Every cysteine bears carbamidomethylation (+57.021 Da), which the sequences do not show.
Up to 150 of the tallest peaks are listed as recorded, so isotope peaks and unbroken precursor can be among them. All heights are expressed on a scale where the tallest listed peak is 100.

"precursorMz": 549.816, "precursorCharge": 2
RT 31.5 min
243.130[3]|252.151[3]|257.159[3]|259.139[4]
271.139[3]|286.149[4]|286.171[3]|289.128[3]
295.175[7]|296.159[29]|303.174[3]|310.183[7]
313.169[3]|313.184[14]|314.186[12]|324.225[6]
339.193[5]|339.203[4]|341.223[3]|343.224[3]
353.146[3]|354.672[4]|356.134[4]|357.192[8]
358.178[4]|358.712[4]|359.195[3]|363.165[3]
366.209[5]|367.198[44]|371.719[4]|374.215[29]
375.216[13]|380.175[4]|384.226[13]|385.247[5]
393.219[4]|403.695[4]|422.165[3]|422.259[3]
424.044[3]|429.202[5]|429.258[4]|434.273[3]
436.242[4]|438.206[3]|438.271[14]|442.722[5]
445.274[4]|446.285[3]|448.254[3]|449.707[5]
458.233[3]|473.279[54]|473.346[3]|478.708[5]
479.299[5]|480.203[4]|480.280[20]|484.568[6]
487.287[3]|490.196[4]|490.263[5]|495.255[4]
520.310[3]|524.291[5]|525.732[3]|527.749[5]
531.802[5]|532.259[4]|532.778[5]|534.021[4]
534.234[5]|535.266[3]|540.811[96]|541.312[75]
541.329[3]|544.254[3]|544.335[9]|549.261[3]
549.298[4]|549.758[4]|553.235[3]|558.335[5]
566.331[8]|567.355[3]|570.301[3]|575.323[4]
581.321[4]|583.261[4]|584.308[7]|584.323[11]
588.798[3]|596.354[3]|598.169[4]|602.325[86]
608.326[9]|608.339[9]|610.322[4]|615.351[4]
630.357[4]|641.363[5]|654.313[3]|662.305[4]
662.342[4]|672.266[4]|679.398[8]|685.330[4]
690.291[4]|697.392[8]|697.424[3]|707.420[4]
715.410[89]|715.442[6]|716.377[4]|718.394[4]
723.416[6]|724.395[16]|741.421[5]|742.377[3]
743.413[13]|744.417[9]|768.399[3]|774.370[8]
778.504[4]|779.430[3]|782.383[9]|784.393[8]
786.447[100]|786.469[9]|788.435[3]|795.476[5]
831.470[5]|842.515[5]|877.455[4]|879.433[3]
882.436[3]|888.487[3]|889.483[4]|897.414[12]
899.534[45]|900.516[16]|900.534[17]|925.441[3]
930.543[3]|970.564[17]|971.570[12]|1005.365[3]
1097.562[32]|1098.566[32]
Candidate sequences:
  QALALEVAQR - very strong
Chemical formula: C47H83N15O15
Matched intensity: 56%
Bond coverage: 8 of 9
From protein: PspA/IM30 family regulatory protein (CCNA_02447, A0A0H3CC43)
Protein's organism: Caulobacter vibrioides
Observed mass: 1097.617 Da
Peptide ends: one end was not made by the enzyme
Peak labels:
286.149 y2-NH3+
295.175 b3-H2O+
296.159 b3-NH3+
303.174 y2+
313.184 b3+
357.192 y3-NH3+
366.209 b4-H2O+
367.198 b4-NH3+
374.215 y3+
375.216 y3+ 13C
384.226 b4+
473.279 y4+
479.299 b5-H2O+
480.280 b5-NH3+
540.811 precursor-H2O++
541.312 precursor-H2O++ 13C
584.308 y5-H2O+
602.325 y5+
608.339 b6-H2O+
697.392 y6-H2O+
707.420 b7-H2O+
715.410 y6+
779.430 b8-NH3+
786.447 y7+
899.534 y8+
900.534 y8+ 13C
970.564 y9+
971.570 y9+ 13C

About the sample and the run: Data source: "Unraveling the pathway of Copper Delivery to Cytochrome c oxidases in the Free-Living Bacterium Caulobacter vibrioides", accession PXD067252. Species: Caulobacter vibrioides NA1000. Sample details: strain: NA1000; material: whole cells. Cleaved with trypsin. Acquisition instrument: timsTOF Pro.